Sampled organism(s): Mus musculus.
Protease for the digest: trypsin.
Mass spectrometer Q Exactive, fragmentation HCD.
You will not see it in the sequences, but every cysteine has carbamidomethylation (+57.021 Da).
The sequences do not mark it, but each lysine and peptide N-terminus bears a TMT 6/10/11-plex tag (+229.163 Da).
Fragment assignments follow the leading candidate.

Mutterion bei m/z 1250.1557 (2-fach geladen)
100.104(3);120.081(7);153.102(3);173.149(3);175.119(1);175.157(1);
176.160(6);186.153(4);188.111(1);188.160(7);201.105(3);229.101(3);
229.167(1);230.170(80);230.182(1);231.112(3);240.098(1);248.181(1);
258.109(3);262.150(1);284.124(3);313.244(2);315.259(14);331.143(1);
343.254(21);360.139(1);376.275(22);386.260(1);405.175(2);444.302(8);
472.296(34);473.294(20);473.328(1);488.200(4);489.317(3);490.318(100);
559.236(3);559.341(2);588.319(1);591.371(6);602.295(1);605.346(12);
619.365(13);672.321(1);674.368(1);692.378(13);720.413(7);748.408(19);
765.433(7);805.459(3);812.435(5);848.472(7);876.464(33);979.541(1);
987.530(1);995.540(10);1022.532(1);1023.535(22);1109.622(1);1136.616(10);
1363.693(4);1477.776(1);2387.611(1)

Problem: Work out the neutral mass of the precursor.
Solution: A neutral mass of 2498.297 Da follows from (m/z − 1.00728) × 2.

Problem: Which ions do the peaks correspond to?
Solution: 376.275 (y1), 490.318 (y2), 605.346 (y3), 692.378 (y4), 805.459 (y5), 1363.693 (y10), 343.254 (b1), 472.296 (b2), 619.365 (b3), 748.408 (b4), 876.464 (b5), 1023.535 (b6), 1136.616 (b7), 473.294 (y2-NH3), 588.319 (y3-NH3), 674.368 (y4-H2O), 987.530 (y7-NH3), 315.259 (a1), 444.302 (a2), 591.371 (a3), 720.413 (a4), 848.472 (a5), 995.540 (a6), 201.105 (PM-CO internal), 229.101 (PM internal), 240.098 (EQ-H2O internal), 258.109 (EQ internal), 331.143 (MQA internal), 360.139 (PMM internal), 405.175 (FEQ internal), 488.200 (PMMQ internal), 559.236 (PMMQA internal), 672.321 (PMMQAI internal), 120.081 (imm. F), 230.170 (tag ion)

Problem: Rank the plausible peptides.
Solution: IEFEQFLPMMQAISN(+0.98)NK, 0.99